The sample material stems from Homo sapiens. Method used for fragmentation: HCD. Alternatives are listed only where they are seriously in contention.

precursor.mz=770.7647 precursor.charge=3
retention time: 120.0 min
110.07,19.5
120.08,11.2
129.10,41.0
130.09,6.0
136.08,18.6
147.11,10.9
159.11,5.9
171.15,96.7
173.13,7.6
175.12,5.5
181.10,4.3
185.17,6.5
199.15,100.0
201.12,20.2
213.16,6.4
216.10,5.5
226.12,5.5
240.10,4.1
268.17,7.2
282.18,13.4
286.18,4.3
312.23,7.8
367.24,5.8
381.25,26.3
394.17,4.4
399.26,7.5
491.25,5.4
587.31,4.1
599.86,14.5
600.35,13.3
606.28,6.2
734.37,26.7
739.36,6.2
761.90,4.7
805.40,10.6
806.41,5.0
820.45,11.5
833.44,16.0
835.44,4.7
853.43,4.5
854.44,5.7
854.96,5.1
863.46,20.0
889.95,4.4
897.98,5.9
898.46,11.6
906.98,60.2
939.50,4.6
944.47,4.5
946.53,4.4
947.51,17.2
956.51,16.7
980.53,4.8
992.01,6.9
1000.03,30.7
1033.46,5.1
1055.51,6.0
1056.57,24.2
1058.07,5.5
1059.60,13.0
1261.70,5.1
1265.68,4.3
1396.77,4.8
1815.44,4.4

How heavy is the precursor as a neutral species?
2309.272 Da, where the mass equals 3 times (m/z − 1.00728).

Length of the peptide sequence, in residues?
The peptide has 22 residues.

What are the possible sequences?
VVLSVSSGGQHTVLLVKDKEQS 99%

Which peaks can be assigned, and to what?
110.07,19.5 [immonium H]
120.08,11.2 [unknown]
129.10,41.0 [unknown]
130.09,6.0 [unknown]
136.08,18.6 [unknown]
147.11,10.9 [unknown]
159.11,5.9 [unknown]
171.15,96.7 [a2]
173.13,7.6 [internal LS-CO]
175.12,5.5 [unknown]
181.10,4.3 [unknown]
185.17,6.5 [internal VL-CO]
199.15,100.0 [b2]
201.12,20.2 [internal LS]
213.16,6.4 [internal VL]
216.10,5.5 [y2-H2O]
226.12,5.5 [unknown]
240.10,4.1 [unknown]
268.17,7.2 [unknown]
282.18,13.4 [unknown]
286.18,4.3 [unknown]
312.23,7.8 [b3]
367.24,5.8 [unknown]
381.25,26.3 [b4-H2O]
394.17,4.4 [unknown]
399.26,7.5 [b4]
491.25,5.4 [y4]
587.31,4.1 [unknown]
599.86,14.5 [unknown]
600.35,13.3 [unknown]
606.28,6.2 [y5]
734.37,26.7 [y6]
739.36,6.2 [unknown]
761.90,4.7 [unknown]
805.40,10.6 [unknown]
806.41,5.0 [unknown]
820.45,11.5 [unknown]
833.44,16.0 [y7]
835.44,4.7 [unknown]
853.43,4.5 [unknown]
854.44,5.7 [unknown]
854.96,5.1 [y16-NH3^2]
863.46,20.0 [y16^2]
889.95,4.4 [unknown]
897.98,5.9 [y17-H2O^2]
898.46,11.6 [y17-NH3^2]
906.98,60.2 [y17^2]
939.50,4.6 [unknown]
944.47,4.5 [unknown]
946.53,4.4 [y8]
947.51,17.2 [y18-H2O^2]
956.51,16.7 [y18^2]
980.53,4.8 [unknown]
992.01,6.9 [unknown]
1000.03,30.7 [y19^2]
1033.46,5.1 [unknown]
1055.51,6.0 [unknown]
1056.57,24.2 [y20^2]
1058.07,5.5 [unknown]
1059.60,13.0 [y9]
1261.70,5.1 [unknown]
1265.68,4.3 [unknown]
1396.77,4.8 [y12]
1815.44,4.4 [unknown]

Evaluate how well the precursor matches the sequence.
Error in ppm: +5.7 (calculated m/z 770.7603).